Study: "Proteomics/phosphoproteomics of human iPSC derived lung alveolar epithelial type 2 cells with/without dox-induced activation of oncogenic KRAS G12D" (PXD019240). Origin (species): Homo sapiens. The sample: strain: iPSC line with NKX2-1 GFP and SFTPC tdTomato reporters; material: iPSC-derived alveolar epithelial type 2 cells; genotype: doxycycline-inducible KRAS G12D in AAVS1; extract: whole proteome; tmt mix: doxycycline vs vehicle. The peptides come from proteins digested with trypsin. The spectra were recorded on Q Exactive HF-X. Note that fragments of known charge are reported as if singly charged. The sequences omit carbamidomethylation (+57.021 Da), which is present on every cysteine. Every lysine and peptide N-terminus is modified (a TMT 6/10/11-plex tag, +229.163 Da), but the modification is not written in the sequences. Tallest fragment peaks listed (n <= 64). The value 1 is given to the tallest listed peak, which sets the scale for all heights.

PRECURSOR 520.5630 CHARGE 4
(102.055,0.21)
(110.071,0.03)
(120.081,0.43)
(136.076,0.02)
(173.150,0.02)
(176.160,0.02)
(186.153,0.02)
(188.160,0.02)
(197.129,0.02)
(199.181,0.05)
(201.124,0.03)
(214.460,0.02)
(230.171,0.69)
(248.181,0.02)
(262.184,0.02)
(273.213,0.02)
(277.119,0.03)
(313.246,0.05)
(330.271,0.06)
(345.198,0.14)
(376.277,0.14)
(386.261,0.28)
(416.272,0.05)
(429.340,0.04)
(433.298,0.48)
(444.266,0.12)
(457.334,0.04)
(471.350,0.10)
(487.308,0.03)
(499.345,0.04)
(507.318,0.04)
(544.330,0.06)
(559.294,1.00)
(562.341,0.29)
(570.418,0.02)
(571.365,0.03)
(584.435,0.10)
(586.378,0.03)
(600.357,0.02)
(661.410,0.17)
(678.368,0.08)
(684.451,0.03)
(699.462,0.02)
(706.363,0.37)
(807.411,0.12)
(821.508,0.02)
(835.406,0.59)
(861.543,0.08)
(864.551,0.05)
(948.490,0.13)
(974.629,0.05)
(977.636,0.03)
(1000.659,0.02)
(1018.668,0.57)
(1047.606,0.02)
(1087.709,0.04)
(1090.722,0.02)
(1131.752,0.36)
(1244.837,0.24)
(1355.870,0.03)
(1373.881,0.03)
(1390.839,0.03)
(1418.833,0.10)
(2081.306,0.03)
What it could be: {"DVDFELIKVEGK": "99%"}
Calculated monoisotopic mass: 2078.2232 Da
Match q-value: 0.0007
Protein match: T-complex protein 1 subunit epsilon (CCT5, P48643)
Measured neutral mass: 2078.223 Da
Order taken from the database: none
Fragment assignments: 559.294 b3, 230.171 whole tag, 835.406 b5, 1018.668 y5, 433.298 y2, 120.081 immonium F, 706.363 b4, 1131.752 y6, 562.341 y3, 1244.837 y7, 102.055 immonium E, 661.410 y4, 376.277 y1, 345.198 b1, 948.490 b6, 444.266 b2, 807.411 a5, 471.350 int. IK, 1418.833 b8, 584.435 int. LIK, 678.368 a4, 544.330 y3-H2O, 416.272 a2, 457.334 int. KV, 429.340 int. KV-CO, 586.378 int. KVE, 1373.881 y8, 1390.839 a8, 277.119 int. FE, 1355.870 y8-H2O, 699.462 int. IKVE, 570.418 int. IKV, 1000.659 y5-H2O